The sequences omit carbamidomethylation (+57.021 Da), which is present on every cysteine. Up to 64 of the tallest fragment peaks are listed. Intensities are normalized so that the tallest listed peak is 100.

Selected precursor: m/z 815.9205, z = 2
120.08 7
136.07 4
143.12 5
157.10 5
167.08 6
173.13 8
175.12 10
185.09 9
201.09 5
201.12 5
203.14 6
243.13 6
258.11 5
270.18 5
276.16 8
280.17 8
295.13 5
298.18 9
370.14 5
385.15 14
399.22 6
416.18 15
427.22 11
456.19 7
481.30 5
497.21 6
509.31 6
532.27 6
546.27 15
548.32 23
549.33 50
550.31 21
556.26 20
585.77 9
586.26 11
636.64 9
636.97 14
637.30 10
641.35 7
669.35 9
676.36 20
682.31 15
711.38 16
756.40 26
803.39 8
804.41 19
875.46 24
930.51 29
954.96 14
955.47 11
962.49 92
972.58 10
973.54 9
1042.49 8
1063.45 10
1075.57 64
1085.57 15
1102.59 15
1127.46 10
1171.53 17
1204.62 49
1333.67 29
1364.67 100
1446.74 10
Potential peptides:
* PSLEELSAQTGLETR [99%]
PTMs: none
Formula: C68H115N19O27
Calculated monoisotopic mass: 1629.8210 Da
Residues whose order the peaks leave open: P1-S2, T10-E13
Matched peaks: {"a2": 157.10, "b2-18": 167.08, "internal SL-28": 173.13, "y1": 175.12, "b2": 185.09, "internal SL": 201.12, "internal LE": 243.13, "a3": 270.18, "y2": 276.16, "b3-18": 280.17, "b3": 298.18, "b4": 427.22, "b5": 556.26, "a6": 641.35, "b6": 669.35, "y6": 676.36, "y7": 804.41, "y8": 875.46, "b9": 955.47, "y9": 962.49, "y10": 1075.57, "y11": 1204.62, "y12": 1333.67, "y13": 1446.74}

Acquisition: Organism: Schaalia odontolytica. Sample conditions: material: cell wall; medium: brain heart infusion (BHI) broth; time: 24 h growth; extract: mutanolysin-released cell wall proteins. The digest was prepared with trypsin. The mass spectrometer used for acquisition was Orbitrap Fusion.